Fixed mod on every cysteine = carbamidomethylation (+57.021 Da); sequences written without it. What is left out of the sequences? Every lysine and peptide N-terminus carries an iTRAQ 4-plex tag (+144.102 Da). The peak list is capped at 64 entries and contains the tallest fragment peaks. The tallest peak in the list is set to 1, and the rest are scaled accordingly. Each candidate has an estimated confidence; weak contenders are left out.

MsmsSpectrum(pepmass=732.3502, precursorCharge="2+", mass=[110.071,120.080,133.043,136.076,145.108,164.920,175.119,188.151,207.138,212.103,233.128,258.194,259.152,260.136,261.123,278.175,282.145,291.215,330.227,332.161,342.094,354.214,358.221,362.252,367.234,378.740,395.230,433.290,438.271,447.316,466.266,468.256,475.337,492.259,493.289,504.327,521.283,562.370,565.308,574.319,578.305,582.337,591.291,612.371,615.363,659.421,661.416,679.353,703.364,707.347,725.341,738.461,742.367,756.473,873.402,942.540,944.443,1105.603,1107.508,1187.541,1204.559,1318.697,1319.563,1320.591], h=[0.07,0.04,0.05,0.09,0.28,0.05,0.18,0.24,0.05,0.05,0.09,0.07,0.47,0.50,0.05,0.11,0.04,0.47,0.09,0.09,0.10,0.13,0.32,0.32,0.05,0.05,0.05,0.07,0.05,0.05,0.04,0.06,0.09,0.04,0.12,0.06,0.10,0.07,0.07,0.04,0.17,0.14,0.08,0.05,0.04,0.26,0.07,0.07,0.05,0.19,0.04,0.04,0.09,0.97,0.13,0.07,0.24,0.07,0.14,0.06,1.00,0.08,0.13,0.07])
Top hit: DPYAMCPNPVR - 99%
Chemical formula: C60[13C]3H98N17[15N]O18S2
Error: +2.7 ppm
Explained intensity: 37%
Bonds covered: 7 of 10
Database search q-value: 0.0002
Species: Mus musculus
Measured neutral mass: 1462.686 Da
Residues whose order the peaks leave open: P7-V10
Assigned peaks: 133.043 immonium C(cam) | 136.076 immonium Y | 145.108 tag ion | 175.119 y1 | 260.136 b1 | 332.161 int. PYA | 354.214 y3-NH3 | 468.256 y4-NH3 | 492.259 a3 | 565.308 y5-NH3 | 582.337 y5 | 591.291 b4 | 725.341 y6-NH3 | 742.367 y6 | 873.402 y7 | 944.443 y8 | 1107.508 y9 | 1187.541 y10-NH3 | 1204.559 y10

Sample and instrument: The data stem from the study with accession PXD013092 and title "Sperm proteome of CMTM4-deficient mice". The sample was sourced from Mus musculus. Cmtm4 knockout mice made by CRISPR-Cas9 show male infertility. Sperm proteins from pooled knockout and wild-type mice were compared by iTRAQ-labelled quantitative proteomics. The sample: material: sperm; itraq mix: Cmtm4 knockout and wild type. The proteins had been digested by trypsin. The peptides were measured on Q Exactive.